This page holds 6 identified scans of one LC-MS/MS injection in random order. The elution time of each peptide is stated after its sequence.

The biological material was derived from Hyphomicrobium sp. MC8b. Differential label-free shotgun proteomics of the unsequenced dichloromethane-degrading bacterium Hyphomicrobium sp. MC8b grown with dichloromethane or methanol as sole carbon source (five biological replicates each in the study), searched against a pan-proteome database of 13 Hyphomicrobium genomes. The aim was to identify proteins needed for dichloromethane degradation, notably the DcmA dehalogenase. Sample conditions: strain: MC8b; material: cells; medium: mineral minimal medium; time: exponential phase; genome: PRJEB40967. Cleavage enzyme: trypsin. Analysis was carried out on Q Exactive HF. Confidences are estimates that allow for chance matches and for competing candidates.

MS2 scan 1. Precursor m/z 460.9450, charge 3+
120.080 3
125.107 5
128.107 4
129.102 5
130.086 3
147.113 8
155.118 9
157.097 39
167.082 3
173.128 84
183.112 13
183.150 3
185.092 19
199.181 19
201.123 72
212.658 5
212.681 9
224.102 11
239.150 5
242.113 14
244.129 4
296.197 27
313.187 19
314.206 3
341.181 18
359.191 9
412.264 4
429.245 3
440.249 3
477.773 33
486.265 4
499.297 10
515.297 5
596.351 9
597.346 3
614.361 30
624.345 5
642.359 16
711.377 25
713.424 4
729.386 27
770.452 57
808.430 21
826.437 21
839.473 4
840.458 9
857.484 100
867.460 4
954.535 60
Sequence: LSLLPSGVVRPDK
Confidence in the match: secure
Fragment ions:
147.113	y1
359.191	y3
515.297	y4
614.361	y5
713.424	y6
770.452	y7
857.484	y8
429.245	y8^2
954.535	y9
477.773	y9^2
201.123	b2
314.206	b3
129.102	y1-H2O
130.086	y1-NH3
244.129	y2-H2O
341.181	y3-H2O
596.351	y5-H2O
839.473	y8-H2O
840.458	y8-NH3
183.112	b2-H2O
296.197	b3-H2O
173.128	a2
157.097	GV internal
167.082	PS-H2O internal
185.092	PS internal
224.102	PSG-H2O internal
242.113	PSG internal
412.264	GVVR internal
440.249	PSGVV internal
Eluted at 54.7 min

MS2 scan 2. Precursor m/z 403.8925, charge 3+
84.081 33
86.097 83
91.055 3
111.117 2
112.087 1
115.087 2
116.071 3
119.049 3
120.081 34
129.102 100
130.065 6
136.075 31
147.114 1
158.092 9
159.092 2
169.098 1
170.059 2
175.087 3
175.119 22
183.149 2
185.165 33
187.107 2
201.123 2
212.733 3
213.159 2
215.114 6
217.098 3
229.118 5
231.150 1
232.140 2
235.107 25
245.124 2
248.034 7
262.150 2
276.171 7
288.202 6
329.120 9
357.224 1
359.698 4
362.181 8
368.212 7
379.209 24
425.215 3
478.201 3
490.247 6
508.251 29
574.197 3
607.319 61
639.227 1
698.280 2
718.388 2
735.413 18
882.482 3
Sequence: LVDFKVEFGR
Confidence in the match: secure
Fragment ions:
175.119	y1
232.140	y2
379.209	y3
508.251	y4
607.319	y5
735.413	y6
368.212	y6^2
882.482	y7
213.159	b2
158.092	y1-NH3
215.114	y2-NH3
362.181	y3-NH3
718.388	y6-NH3
359.698	y6-NH3^2
185.165	a2
201.123	VE-CO internal
229.118	VE internal
276.171	FK internal
84.081	imm K-NH3
86.097	imm L/I
112.087	imm R-NH3
120.081	imm F
Eluted at 58.1 min

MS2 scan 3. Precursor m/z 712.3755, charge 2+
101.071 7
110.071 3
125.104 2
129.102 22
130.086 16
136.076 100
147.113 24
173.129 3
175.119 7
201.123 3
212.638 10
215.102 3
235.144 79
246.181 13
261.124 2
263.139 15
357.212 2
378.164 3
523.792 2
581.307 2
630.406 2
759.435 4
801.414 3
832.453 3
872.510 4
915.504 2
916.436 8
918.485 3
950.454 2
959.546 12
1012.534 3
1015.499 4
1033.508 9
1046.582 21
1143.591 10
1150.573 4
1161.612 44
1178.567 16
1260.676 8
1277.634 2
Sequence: YVDSSLERVEVK
Confidence in the match: secure
Fragment ions:
147.113	y1
246.181	y2
759.435	y6
872.510	y7
959.546	y8
1046.582	y9
523.792	y9^2
1161.612	y10
581.307	y10^2
1260.676	y11
263.139	b2
378.164	b3
950.454	b8
1178.567	b10
1277.634	b11
129.102	y1-H2O
130.086	y1-NH3
357.212	y3-H2O
1143.591	y10-H2O
235.144	a2
1150.573	a10
173.129	SL-CO internal
201.123	SL internal
215.102	VD internal
136.076	imm Y
Eluted at 35.6 min

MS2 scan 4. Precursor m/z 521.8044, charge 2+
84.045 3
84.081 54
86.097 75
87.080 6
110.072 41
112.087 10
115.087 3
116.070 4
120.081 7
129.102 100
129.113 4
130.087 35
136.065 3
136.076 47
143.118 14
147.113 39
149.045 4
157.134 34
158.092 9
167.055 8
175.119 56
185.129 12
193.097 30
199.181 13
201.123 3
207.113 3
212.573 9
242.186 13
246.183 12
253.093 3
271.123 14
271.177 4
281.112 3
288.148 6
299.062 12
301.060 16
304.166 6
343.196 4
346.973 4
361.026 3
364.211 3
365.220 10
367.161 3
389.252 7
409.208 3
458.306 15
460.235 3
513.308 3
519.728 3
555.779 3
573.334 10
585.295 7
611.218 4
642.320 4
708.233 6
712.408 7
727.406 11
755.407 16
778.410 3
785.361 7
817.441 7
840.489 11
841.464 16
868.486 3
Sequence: ALERDGLIR
Confidence in the match: secure
Fragment ions:
175.119	y1
458.306	y4
573.334	y5
365.220	y6^2
185.129	b2
585.295	b5
642.320	b6
755.407	b7
868.486	b8
158.092	y1-NH3
271.177	y2-NH3
712.408	y6-NH3
841.464	y7-NH3
157.134	a2
727.406	a7
840.489	a8
84.045	imm E-H2O
86.097	imm L/I
112.087	imm R-NH3
129.113	imm R
Eluted at 25.6 min

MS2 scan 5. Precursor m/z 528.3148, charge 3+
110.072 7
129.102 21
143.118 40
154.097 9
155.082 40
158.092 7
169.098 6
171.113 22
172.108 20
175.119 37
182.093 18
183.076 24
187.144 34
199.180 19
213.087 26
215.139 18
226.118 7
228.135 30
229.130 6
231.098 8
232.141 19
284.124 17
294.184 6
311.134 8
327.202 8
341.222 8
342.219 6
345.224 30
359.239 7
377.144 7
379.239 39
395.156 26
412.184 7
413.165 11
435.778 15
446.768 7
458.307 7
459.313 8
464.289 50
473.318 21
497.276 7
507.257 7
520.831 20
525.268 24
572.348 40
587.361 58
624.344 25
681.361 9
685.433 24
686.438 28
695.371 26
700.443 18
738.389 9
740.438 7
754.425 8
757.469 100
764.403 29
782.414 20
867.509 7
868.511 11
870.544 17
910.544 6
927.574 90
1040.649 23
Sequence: QAETLIGLGLNKLGR
Confidence in the match: secure
Fragment ions:
175.119	y1
232.141	y2
345.224	y3
473.318	y4
587.361	y5
294.184	y5^2
700.443	y6
757.469	y7
379.239	y7^2
870.544	y8
435.778	y8^2
927.574	y9
464.289	y9^2
1040.649	y10
520.831	y10^2
158.092	y1-NH3
740.438	y7-NH3
910.544	y9-NH3
182.093	b2-H2O
183.076	b2-NH3
311.134	b3-H2O
412.184	b4-H2O
413.165	b4-NH3
525.268	b5-H2O
695.371	b7-H2O
172.108	a2
143.118	IG-CO internal
171.113	IG internal
187.144	TL-CO internal
213.087	ET-H2O internal
215.139	TL internal
228.135	LN internal
231.098	ET internal
Eluted at 65.9 min

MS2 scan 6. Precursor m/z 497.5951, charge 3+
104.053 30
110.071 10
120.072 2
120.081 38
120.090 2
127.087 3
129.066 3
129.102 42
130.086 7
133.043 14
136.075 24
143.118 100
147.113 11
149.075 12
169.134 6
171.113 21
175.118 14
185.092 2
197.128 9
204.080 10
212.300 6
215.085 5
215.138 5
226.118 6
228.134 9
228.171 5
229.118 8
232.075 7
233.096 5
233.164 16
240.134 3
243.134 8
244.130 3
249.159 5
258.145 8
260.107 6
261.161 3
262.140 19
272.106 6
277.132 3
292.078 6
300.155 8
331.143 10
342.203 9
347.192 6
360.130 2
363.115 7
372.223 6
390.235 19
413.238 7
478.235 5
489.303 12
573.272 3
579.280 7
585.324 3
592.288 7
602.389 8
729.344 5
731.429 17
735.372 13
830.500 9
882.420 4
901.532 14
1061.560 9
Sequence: GLGAMC(cam)AVELVKDK
Confidence in the match: secure
Fragment ions:
147.113	y1
262.140	y2
390.235	y3
489.303	y4
602.389	y5
731.429	y6
830.500	y7
901.532	y8
1061.560	y9
171.113	b2
228.134	b3
129.102	y1-H2O
130.086	y1-NH3
244.130	y2-H2O
372.223	y3-H2O
143.118	a2
129.066	GA internal
204.080	C(cam)A-CO internal
215.138	EL-CO internal
228.171	VK internal
229.118	VE internal
232.075	C(cam)A internal
243.134	EL internal
260.107	GAM internal
292.078	MC(cam) internal
300.155	AVE internal
331.143	C(cam)AV internal
342.203	VEL internal
363.115	AMC(cam) internal
413.238	AVEL internal
104.053	imm M
133.043	imm C(cam)
Eluted at 54.9 min